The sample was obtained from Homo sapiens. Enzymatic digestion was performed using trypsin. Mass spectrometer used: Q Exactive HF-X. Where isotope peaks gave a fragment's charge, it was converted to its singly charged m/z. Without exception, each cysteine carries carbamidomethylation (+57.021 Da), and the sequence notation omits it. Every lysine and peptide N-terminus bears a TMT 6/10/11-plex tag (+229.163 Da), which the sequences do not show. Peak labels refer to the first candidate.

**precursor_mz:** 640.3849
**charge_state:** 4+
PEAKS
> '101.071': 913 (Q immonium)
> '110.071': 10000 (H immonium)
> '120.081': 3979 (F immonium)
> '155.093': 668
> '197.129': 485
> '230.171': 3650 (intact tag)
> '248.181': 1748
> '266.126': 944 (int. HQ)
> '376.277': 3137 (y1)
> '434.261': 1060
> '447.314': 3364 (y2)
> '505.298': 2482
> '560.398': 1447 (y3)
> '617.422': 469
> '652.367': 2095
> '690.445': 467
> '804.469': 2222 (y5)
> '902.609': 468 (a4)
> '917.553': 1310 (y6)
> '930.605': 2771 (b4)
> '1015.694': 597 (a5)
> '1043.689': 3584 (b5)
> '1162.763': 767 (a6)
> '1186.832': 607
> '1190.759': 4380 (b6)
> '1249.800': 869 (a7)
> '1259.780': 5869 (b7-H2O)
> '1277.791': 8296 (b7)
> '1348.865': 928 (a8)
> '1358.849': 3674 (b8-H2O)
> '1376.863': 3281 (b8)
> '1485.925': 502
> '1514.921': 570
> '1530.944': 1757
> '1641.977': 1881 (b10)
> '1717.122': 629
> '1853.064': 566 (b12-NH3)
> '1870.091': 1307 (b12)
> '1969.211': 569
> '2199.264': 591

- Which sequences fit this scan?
  1. KLTELFSVHQIDELAK - confident, 99%

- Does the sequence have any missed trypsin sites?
  1: after K1.

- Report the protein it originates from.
  Keratinocyte differentiation factor 1 (KDF1, Q8NAX2), residues 246 to 261.

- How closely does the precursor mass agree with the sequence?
  Calc. m/z 640.3845, error +0.7 ppm.